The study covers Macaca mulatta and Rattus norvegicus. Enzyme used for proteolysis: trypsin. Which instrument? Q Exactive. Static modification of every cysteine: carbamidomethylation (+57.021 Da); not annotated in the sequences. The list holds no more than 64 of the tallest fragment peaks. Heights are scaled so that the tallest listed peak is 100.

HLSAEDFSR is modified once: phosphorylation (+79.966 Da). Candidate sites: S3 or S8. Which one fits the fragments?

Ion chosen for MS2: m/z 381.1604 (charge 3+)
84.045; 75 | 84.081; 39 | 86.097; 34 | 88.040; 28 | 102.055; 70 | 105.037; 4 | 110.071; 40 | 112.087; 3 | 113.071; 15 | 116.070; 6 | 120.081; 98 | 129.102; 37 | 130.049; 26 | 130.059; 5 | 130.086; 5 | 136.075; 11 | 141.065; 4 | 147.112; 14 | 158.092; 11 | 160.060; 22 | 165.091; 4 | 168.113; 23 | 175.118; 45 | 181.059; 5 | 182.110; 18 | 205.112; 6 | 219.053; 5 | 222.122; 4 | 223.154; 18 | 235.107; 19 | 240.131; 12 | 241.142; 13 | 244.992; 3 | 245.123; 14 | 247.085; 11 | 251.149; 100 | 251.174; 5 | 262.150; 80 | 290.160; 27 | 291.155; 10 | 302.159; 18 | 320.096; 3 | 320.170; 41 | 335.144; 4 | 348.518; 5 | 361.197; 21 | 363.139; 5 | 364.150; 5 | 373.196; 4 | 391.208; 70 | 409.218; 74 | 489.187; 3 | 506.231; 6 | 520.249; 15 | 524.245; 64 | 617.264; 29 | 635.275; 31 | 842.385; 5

With the modification at S3, the peptide reads HLS[Phospho]AEDFSR. On the basis of y2 at 262.150 and y4 at 524.245, the site that fits is S3, not S8.

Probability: 99%
Interpreted peaks: 175.118 y1 +R; 262.150 y2 +S; 409.218 y3 +F; 205.112 y3^2; 524.245 y4 +D; 251.149 b2 +HL; 489.187 b4 +S[Phospho]A; 158.092 y1-NH3; 245.123 y2-NH3; 506.231 y4-H2O; 320.170 b3-H3PO4; 391.208 b4-H3PO4; 520.249 b5-H3PO4; 635.275 b6-H3PO4; 223.154 a2; 235.107 int FS; 84.045 immonium E-H2O; 86.097 immonium L/I; 88.040 immonium D; 102.055 immonium E; 110.071 immonium H; 112.087 immonium R-NH3; 120.081 immonium F